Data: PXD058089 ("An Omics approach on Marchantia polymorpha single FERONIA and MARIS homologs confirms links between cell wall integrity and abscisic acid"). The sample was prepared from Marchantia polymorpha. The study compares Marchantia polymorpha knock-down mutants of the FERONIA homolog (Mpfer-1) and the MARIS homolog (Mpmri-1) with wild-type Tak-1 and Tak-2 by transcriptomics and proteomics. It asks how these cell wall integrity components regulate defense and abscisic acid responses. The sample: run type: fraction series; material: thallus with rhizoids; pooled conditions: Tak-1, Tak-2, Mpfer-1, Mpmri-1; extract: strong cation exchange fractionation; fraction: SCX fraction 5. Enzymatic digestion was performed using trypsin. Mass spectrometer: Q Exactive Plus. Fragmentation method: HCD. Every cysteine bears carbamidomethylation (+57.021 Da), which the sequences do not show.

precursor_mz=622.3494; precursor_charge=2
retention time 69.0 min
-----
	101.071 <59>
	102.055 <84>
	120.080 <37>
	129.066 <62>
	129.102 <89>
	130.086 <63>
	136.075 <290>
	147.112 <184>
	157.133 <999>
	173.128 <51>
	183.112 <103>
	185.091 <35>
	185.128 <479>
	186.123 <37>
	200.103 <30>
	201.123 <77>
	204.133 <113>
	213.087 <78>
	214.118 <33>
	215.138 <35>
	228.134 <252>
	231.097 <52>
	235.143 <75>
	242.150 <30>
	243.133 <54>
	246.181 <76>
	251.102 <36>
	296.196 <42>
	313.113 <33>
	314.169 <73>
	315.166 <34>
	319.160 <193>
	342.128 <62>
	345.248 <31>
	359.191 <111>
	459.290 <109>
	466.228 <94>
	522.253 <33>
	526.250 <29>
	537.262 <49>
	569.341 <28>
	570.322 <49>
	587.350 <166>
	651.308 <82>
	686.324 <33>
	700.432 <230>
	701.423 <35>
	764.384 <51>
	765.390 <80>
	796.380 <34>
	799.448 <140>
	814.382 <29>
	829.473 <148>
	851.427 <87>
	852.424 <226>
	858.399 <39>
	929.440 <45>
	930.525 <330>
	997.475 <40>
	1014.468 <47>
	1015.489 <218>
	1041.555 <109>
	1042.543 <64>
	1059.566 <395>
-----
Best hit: AIQ[Deamidated]TEIQNVVK
Match confidence: 0.99
Molecular formula: C54H94N14O19 | Precursor error: +1.8 ppm | Explained intensity: 57% | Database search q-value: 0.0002 | Order taken from the database: A1-I2
Assignments:
147.112,y1
246.181,y2
345.248,y3
459.290,y4
587.350,y5
700.432,y6
829.473,y7
930.525,y8
1059.566,y9
185.128,b2
314.169,b3
129.102,y1-18
130.086,y1-17
570.322,y5-17
1041.555,y9-18
1042.543,y9-17
526.250,b5-18
157.133,a2
186.123,internal NV-28
213.087,internal Q[Deamidated]T-18
214.118,internal NV
215.138,internal IQ[Deamidated]-28
231.097,internal Q[Deamidated]T
242.150,internal IQ
243.133,internal IQ[Deamidated]
101.071,Q immonium
102.055,E immonium